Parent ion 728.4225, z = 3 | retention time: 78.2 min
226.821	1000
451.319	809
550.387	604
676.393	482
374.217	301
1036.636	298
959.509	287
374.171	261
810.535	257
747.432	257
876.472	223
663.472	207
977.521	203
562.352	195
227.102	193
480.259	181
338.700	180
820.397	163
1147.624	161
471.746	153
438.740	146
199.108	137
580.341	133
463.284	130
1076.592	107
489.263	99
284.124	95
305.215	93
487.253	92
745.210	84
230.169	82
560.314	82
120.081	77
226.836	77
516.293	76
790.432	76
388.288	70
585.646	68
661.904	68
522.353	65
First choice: [+304.2071]-ASVNAETVAPEFIVK[+304.2071]
Match confidence: high
Also possible: none in contention
Mods: a TMTpro tag on the N-terminus and a TMTpro tag on K15
Molecular formula: C87[13C]14H165N19[15N]4O29
Theoretical neutral mass: 2182.2495 Da
Bond coverage: 12 of 14
Neutral mass: 2182.246 Da
Identified fragments:
- 451.319: y1
- 550.387: y2
- 676.393: b4
- 1036.636: y6
- 959.509: b7-18
- 374.171: int PEF
- 810.535: y4
- 747.432: b5
- 876.472: b6
- 663.472: y3
- 977.521: b7
- 562.352: b3
- 227.102: int PE
- 1147.624: b9
- 199.108: int PE-28
- 463.284: b2
- 1076.592: b8
- 305.215: tag ion
- 487.253: int PEFI
- 120.081: immonium F

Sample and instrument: The digesting enzyme was trypsin. The data come from Orbitrap Fusion Lumos.